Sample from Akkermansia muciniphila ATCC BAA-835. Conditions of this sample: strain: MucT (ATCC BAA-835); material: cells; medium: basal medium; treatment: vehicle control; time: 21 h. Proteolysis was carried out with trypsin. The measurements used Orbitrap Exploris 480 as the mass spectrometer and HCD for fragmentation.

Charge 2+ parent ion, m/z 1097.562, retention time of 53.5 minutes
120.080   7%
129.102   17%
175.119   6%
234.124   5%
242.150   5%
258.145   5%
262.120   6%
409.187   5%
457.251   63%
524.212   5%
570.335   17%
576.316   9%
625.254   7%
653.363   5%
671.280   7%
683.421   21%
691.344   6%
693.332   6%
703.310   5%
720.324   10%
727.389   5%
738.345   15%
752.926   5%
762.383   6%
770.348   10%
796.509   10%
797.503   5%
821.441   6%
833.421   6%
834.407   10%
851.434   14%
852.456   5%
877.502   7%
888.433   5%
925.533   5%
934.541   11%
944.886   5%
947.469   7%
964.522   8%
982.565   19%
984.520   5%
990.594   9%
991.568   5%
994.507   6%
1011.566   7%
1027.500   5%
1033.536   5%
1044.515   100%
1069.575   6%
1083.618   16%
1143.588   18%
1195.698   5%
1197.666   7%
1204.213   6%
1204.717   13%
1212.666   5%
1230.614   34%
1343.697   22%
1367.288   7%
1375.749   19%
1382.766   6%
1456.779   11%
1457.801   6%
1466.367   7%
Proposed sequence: NFFDTLLLSVPGQADAMVQK (confidence 0.99)
Mods: none; Source protein: Glycine dehydrogenase (decarboxylating) (gcvP, B2UNH4); Species: Akkermansia muciniphila; Residues whose order the peaks leave open: N1-F2, G12-Q13, A16-K20
Labelled peaks:
120.080: Imm-F
129.102: y1-H2O
234.124: a2
258.145: y2-NH3
262.120: b2
409.187: b3
524.212: b4
576.316: y5
625.254: b5
691.344: y6
720.324: b6-H2O
738.345: b6
762.383: y7
833.421: b7-H2O
834.407: b7-NH3
851.434: b7
947.469: y9
964.522: b8
1027.500: y10-NH3
1033.536: b9-H2O
1044.515: y10
1143.588: y11
1230.614: y12
1343.697: y13
1456.779: y14